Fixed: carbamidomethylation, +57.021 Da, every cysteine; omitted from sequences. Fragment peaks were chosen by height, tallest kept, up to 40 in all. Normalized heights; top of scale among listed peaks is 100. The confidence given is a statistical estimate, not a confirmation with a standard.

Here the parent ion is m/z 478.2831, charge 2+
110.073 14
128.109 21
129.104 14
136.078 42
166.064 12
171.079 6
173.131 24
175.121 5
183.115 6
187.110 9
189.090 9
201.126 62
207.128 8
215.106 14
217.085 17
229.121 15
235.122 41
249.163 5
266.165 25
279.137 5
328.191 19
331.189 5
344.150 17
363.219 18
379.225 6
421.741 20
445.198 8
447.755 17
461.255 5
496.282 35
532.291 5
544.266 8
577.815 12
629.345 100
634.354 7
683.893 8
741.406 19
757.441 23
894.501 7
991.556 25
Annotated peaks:
  421.741 y8++
  201.126 y2-NH3
Candidate: LPEADIVAK (prob. 60%)

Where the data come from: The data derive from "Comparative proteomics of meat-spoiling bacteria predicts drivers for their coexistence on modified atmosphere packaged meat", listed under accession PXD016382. The sample: material: bacterial cells; medium: meat simulation medium; time: exponential growth phase. The sample was digested using trypsin. Setup: Q Exactive HF-X, HCD.